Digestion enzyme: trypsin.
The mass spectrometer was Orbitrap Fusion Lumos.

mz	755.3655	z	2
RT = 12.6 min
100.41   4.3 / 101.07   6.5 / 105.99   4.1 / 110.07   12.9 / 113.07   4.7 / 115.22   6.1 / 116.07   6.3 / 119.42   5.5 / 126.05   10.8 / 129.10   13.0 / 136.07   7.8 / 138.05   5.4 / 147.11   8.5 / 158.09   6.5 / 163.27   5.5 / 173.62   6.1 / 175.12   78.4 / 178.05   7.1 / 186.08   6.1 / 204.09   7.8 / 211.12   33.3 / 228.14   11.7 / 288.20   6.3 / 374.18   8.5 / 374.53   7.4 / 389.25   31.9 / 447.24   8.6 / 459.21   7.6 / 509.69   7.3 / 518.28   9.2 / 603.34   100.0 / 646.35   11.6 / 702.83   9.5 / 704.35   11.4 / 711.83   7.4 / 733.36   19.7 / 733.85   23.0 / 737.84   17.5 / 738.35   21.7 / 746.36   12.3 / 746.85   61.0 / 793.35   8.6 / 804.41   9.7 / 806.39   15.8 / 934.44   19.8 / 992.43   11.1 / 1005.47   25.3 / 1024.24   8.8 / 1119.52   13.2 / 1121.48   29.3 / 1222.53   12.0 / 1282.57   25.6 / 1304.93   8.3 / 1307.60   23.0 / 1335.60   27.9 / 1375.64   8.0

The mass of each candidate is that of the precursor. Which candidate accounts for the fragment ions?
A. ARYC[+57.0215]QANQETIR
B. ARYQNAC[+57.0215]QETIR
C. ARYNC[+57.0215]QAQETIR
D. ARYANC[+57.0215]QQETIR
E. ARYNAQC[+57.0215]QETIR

Selected: E, ARYNAQC[+57.0215]QETIR. Match counts for b and y ions: 12 for A, 14 for B, 14 for C, 13 for D and 16 for E.

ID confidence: 0.99
Assignments:
101.07,immonium Q
136.07,immonium Y
158.09,y1-NH3
175.12,y1
211.12,b2-NH3
228.14,b2
288.20,y2
374.18,b3-NH3
389.25,y3
459.21,y7-NH3 2+
518.28,y4
646.35,y5
704.35,b6
746.36,precursor-H2O 2+
746.85,precursor-NH3 2+
806.39,y6
934.44,y7
992.43,b8
1005.47,y8
1119.52,y9
1121.48,b9
1222.53,b10
1282.57,y10
1307.60,a11
1335.60,b11